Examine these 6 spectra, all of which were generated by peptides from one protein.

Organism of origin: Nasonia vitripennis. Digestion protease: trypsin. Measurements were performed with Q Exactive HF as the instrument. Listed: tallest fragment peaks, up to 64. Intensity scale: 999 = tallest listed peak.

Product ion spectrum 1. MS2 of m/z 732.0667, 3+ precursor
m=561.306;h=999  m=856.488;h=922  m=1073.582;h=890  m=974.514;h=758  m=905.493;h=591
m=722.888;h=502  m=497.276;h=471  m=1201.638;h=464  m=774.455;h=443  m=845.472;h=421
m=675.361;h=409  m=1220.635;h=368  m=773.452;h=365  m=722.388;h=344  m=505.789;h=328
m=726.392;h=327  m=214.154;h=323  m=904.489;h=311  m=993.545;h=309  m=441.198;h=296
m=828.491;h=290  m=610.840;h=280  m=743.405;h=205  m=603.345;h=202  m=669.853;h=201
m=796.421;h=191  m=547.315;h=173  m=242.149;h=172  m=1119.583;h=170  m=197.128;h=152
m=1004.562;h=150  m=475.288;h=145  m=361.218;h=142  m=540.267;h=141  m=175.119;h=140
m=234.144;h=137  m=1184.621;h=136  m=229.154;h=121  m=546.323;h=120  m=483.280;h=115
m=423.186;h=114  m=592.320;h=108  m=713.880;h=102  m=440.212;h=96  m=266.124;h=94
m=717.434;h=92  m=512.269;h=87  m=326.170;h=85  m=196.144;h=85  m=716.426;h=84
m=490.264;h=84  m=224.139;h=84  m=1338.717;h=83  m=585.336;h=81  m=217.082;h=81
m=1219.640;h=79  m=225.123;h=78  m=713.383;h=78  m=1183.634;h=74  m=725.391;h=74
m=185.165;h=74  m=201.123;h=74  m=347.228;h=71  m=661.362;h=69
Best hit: RSLVEASLHQVEIEIESVR
ID confidence: very high
Fragment matches: 175.119 [y1], 361.218 [y3], 490.264 [y4], 603.345 [y5], 845.472 [y7], 974.514 [y8], 1073.582 [y9], 1201.638 [y10], 669.853 [y11 2+], 726.392 [y12 2+], 585.336 [b5], 743.405 [b7], 856.488 [b8], 993.545 [b9], 497.276 [b9 2+], 561.306 [b10 2+], 610.840 [b11 2+], 675.361 [b12 2+], 796.421 [b14 2+], 1183.634 [y10-H2O], 1184.621 [y10-NH3], 592.320 [y10-H2O 2+], 725.391 [b7-H2O], 828.491 [a8], 201.123 [SL internal], 217.082 [ES internal], 266.124 [HQ internal]
Probable co-eluting peptide: QLTDVMGGLAGALSK (2+), giving 234.144 [y2], 242.149 [b2], 347.228 [y3], 475.288 [y5], 546.323 [y6], 716.426 [y8], 773.452 [y9], 904.489 [y10], 1219.640 [y13]

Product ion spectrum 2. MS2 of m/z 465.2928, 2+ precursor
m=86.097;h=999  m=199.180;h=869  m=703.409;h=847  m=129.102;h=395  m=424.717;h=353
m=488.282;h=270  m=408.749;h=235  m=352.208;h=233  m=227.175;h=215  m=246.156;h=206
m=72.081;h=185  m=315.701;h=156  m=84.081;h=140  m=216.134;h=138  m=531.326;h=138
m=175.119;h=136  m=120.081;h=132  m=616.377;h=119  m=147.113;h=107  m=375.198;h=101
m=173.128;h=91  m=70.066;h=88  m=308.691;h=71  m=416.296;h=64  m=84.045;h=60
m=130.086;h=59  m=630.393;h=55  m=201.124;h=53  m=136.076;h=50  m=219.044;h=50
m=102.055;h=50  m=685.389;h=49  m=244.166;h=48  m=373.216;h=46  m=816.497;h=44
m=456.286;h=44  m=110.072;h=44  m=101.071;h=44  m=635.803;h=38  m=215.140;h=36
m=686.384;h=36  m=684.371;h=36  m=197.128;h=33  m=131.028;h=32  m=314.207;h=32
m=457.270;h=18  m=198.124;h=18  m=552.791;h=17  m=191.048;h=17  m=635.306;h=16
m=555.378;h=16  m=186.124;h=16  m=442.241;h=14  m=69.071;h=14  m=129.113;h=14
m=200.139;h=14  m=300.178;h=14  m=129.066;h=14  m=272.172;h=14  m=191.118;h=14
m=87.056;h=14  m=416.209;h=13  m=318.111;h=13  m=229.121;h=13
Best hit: IISKLEAR
ID confidence: very high
Fragment matches: 175.119 [y1], 246.156 [y2], 375.198 [y3], 488.282 [y4], 616.377 [y5], 308.691 [y5 2+], 703.409 [y6], 352.208 [y6 2+], 816.497 [y7], 408.749 [y7 2+], 227.175 [b2], 314.207 [b3], 300.178 [y5-NH3 2+], 686.384 [y6-NH3], 199.180 [a2], 456.286 [parent-H2O 2+], 173.128 [IS-CO internal], 198.124 [SK-H2O internal], 201.124 [IS internal], 216.134 [SK internal], 84.045 [immonium E-H2O], 84.081 [immonium K-NH3], 86.097 [immonium L/I], 102.055 [immonium E], 129.113 [immonium R]

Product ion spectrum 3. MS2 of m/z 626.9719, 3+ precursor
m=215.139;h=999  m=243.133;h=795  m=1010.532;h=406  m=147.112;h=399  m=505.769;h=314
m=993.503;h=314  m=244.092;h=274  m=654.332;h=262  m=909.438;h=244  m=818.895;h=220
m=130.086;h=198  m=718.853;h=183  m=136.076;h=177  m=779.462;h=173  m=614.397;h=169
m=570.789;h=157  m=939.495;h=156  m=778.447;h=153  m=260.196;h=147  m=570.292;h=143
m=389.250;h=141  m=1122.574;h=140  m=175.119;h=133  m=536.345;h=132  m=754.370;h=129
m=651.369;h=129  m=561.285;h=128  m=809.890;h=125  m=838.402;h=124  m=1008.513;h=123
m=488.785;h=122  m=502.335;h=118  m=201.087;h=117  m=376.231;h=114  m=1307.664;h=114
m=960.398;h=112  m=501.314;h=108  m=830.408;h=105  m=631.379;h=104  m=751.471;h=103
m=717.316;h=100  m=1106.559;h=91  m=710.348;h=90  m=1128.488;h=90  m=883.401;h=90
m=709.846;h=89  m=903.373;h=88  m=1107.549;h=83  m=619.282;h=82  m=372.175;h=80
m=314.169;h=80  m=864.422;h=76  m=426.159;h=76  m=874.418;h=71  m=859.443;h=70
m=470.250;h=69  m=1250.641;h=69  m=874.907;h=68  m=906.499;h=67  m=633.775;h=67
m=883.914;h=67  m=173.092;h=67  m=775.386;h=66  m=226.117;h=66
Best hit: LEEAEGGAESQFEINKK
ID confidence: very high
Fragment matches: 147.112 [y1], 389.250 [y3], 502.335 [y4], 631.379 [y5], 778.447 [y6], 906.499 [y7], 1122.574 [y9], 1250.641 [y11], 1307.664 [y12], 654.332 [y12 2+], 718.853 [y13 2+], 754.370 [y14 2+], 818.895 [y15 2+], 883.401 [y16 2+], 243.133 [b2], 372.175 [b3], 130.086 [y1-NH3], 709.846 [y13-H2O 2+], 710.348 [y13-NH3 2+], 809.890 [y15-H2O 2+], 874.418 [y16-H2O 2+], 874.907 [y16-NH3 2+], 215.139 [a2], 173.092 [EA-CO internal], 201.087 [EA internal], 244.092 [EGG internal]

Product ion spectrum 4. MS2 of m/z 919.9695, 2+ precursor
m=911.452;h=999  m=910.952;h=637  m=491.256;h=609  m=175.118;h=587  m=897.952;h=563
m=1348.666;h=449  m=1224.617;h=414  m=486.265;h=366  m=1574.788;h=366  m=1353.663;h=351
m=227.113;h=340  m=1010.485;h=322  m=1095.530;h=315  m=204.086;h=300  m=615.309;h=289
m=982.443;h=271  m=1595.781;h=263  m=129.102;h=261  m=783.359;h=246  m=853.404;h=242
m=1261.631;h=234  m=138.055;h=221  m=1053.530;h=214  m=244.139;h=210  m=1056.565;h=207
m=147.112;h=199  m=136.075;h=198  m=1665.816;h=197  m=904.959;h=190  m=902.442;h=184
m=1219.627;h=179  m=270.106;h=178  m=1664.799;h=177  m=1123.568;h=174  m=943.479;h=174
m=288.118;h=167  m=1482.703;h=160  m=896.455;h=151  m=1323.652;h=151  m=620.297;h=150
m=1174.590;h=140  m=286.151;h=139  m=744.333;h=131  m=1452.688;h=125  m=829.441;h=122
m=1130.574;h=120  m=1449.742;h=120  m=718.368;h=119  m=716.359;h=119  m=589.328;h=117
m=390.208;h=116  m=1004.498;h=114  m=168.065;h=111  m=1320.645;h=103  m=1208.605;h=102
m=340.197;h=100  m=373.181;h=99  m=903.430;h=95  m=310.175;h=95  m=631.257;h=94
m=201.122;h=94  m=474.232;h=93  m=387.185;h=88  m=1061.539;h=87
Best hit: SRLEETINLYETSQR
ID confidence: very high
Fragment matches: 175.118 [y1], 390.208 [y3], 491.256 [y4], 620.297 [y5], 783.359 [y6], 896.455 [y7], 1010.485 [y8], 1123.568 [y9], 1224.617 [y10], 1353.663 [y11], 1482.703 [y12], 1595.781 [y13], 244.139 [b2], 486.265 [b4], 615.309 [b5], 716.359 [b6], 829.441 [b7], 943.479 [b8], 1056.565 [b9], 1219.627 [b10], 1348.666 [b11], 1664.799 [b14], 286.151 [y2-NH3], 373.181 [y3-NH3], 474.232 [y4-NH3], 227.113 [b2-NH3], 340.197 [b3-NH3], 910.952 [parent-H2O 2+], 911.452 [parent-NH3 2+], 136.075 [immonium Y], 1665.816 [b14 M+1]

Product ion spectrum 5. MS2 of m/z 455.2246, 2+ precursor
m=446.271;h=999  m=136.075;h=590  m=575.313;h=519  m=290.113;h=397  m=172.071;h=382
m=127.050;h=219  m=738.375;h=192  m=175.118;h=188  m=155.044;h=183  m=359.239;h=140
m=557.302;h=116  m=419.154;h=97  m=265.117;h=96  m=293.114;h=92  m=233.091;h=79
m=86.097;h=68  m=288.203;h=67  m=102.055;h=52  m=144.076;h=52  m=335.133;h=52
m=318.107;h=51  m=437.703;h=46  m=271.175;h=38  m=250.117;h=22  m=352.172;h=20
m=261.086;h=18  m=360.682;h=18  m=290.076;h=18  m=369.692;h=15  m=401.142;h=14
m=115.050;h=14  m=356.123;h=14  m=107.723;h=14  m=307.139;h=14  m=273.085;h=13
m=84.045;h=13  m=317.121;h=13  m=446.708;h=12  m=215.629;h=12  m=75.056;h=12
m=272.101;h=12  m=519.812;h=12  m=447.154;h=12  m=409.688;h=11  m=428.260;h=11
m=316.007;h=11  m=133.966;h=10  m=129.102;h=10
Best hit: GNYESALR
ID confidence: very high
Fragment matches: 175.118 [y1], 288.203 [y2], 359.239 [y3], 446.271 [y4], 575.313 [y5], 738.375 [y6], 369.692 [y6 2+], 172.071 [b2], 335.133 [b3], 271.175 [y2-NH3], 428.260 [y4-H2O], 557.302 [y5-H2O], 360.682 [y6-H2O 2+], 155.044 [b2-NH3], 317.121 [b3-H2O], 318.107 [b3-NH3], 447.154 [b4-NH3], 144.076 [a2], 307.139 [a3], 446.708 [parent-NH3 2+], 265.117 [YE-CO internal], 293.114 [YE internal], 84.045 [immonium E-H2O], 86.097 [immonium L/I], 102.055 [immonium E], 136.075 [immonium Y]

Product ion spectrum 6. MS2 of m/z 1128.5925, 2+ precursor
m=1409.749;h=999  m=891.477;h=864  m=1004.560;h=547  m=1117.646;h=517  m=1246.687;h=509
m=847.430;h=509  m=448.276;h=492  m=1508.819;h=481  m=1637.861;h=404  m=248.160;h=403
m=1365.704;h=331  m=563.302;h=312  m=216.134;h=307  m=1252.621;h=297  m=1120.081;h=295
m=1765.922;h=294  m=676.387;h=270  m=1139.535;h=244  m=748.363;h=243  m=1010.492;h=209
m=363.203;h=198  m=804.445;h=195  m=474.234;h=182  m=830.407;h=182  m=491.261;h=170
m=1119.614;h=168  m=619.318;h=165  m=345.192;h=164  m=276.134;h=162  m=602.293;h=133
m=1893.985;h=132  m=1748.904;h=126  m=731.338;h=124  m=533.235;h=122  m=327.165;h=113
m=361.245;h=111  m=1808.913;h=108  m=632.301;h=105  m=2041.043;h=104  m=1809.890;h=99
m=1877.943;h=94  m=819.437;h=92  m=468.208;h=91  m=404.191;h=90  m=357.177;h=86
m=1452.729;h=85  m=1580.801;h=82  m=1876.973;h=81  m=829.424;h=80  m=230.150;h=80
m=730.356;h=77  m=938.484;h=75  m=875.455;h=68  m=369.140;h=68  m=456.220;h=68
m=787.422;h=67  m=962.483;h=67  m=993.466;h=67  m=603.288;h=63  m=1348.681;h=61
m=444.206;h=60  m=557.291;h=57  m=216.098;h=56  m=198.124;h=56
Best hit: SKFQQEVYELLSQLDSITK
ID confidence: very high
Fragment matches: 248.160 [y2], 361.245 [y3], 448.276 [y4], 563.302 [y5], 676.387 [y6], 804.445 [y7], 891.477 [y8], 1004.560 [y9], 1117.646 [y10], 1246.687 [y11], 1409.749 [y12], 1508.819 [y13], 1637.861 [y14], 819.437 [y14 2+], 1765.922 [y15], 1893.985 [y16], 2041.043 [y17], 216.134 [b2], 363.203 [b3], 491.261 [b4], 619.318 [b5], 748.363 [b6], 847.430 [b7], 1010.492 [b8], 1139.535 [b9], 1252.621 [b10], 1365.704 [b11], 1452.729 [b12], 1580.801 [b13], 1808.913 [b15], 230.150 [y2-H2O], 787.422 [y7-NH3], 1748.904 [y15-NH3], 938.484 [y16-H2O 2+], 198.124 [b2-H2O], 345.192 [b3-H2O], 474.234 [b4-NH3], 602.293 [b5-NH3], 730.356 [b6-H2O], 731.338 [b6-NH3], 829.424 [b7-H2O], 830.407 [b7-NH3], 993.466 [b8-NH3], 1348.681 [b11-NH3], 1120.081 [parent-NH3 2+], 216.098 [SQ internal], 276.134 [FQ internal], 357.177 [QEV internal], 404.191 [FQQ internal], 444.206 [SQLD internal], 533.235 [FQQE internal]

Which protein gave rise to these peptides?
Paramyosin (100114679, A0A7M7H8N9).

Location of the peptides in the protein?
LEEAEGGAESQFEINKK (78-94), SKFQQEVYELLSQLDSITK (150-168), RSLVEASLHQVEIEIESVR (254-272), SRLEETINLYETSQR (386-400), GNYESALR (619-626), IISKLEAR (740-747).

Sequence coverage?
Residues covered: 86; residues in the protein: 877; coverage: 10%.